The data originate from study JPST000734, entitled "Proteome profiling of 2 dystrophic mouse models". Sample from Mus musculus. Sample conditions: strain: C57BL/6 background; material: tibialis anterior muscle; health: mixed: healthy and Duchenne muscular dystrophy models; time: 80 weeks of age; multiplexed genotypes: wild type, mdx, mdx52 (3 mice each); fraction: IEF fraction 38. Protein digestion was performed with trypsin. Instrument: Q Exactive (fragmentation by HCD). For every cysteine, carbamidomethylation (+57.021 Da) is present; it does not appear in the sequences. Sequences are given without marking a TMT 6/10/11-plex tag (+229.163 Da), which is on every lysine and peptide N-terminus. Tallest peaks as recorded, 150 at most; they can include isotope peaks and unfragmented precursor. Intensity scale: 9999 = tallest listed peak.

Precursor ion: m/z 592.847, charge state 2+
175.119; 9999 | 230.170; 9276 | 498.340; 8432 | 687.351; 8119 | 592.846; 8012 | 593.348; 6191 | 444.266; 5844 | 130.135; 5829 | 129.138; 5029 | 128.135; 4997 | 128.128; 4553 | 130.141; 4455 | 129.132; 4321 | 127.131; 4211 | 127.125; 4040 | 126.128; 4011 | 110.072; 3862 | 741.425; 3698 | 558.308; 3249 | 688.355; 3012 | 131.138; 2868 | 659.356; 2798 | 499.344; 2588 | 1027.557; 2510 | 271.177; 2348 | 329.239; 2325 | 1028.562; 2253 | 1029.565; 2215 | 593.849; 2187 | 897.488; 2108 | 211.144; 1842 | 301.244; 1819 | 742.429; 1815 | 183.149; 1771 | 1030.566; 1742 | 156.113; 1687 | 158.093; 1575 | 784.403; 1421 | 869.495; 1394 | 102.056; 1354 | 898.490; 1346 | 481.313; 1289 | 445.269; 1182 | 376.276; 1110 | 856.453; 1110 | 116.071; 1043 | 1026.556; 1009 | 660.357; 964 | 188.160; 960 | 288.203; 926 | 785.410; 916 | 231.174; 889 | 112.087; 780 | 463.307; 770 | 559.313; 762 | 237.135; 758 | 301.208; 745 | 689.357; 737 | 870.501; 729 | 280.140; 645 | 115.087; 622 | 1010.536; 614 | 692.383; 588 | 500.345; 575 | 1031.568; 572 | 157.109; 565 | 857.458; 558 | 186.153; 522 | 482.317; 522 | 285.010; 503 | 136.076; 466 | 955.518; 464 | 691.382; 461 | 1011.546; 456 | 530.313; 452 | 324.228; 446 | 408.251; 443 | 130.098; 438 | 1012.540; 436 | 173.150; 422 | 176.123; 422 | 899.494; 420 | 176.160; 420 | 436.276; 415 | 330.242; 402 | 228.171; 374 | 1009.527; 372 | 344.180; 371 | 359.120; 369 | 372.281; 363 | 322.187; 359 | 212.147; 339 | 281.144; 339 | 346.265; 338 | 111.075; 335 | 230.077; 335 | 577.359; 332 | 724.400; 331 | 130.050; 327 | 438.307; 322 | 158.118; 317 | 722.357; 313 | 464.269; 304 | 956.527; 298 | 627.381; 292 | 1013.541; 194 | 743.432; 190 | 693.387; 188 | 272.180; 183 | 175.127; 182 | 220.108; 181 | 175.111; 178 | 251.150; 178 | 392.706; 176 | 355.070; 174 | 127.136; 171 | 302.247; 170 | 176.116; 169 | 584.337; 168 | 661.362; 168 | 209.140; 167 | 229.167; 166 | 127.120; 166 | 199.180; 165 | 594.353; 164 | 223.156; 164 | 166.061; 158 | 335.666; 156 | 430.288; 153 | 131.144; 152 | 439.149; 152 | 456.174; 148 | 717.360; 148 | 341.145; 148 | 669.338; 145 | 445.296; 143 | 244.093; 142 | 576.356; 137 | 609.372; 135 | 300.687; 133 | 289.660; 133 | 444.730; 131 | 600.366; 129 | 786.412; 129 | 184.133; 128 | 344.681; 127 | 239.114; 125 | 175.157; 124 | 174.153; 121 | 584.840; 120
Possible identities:
* VDNEPIIR (confidence 99%)
Modified residues: only the fixed ones
Formula: C49[13C]4H90N13[15N]O16
Calculated monoisotopic mass: 1183.6764 Da
Matched intensity: 80%
Bond coverage: 7 of 7
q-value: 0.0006
From protein: Ras GTPase-activating protein 4 (Rasa4, Q6PFQ7)
Position in protein: 34-41
Protein's organism: Mus musculus
Measured neutral mass: 1183.679 Da
Identified fragments: 175.119: y1, 288.203: y2, 498.340: y4, 627.381: y5, 741.425: y6, 856.453: y7, 329.239: b1, 444.266: b2, 558.308: b3, 687.351: b4, 784.403: b5, 897.488: b6, 157.109: y1-18, 158.093: y1-17, 271.177: y2-17, 481.313: y4-17, 609.372: y5-18, 724.400: y6-17, 669.338: b4-18, 301.244: a1, 530.313: a3, 659.356: a4, 869.495: a6, 584.337: p-17^2, 592.846: p^2, 183.149: internal PI-28, 211.144: internal PI, 230.077: internal DN, 244.093: internal NE, 324.228: internal PII, 341.145: internal NEP, 359.120: internal DNE, 456.174: internal DNEP, 102.056: Imm-E, 112.087: Imm-R-17, 230.170: intact tag, 126.128: tag reporter, 127.120: tag reporter, 127.125: tag reporter, 127.131: tag reporter, 127.136: tag reporter, 128.128: tag reporter, 128.135: tag reporter, 129.132: tag reporter, 129.138: tag reporter, 130.135: tag reporter, 130.141: tag reporter, 131.138: tag reporter, 131.144: tag reporter, 212.147: internal PI M+1, 231.174: intact tag M+1, 272.180: y2-17 M+1, 302.247: a1 M+1, 330.242: b1 M+1, 445.269: b2 M+1, 482.317: y4-17 M+1, 499.344: y4 M+1, 500.345: y4 M+2, 559.313: b3 M+1, 584.840: p-17^2 M+1, 593.348: p^2 M+1, 593.849: p^2 M+2, 594.353: p^2 M+3, 660.357: a4 M+1, 661.362: a4 M+2, 688.355: b4 M+1, 689.357: b4 M+2, 742.429: y6 M+1, 743.432: y6 M+2, 785.410: b5 M+1, 786.412: b5 M+2, 857.458: y7 M+1, 870.501: a6 M+1, 898.490: b6 M+1, 899.494: b6 M+2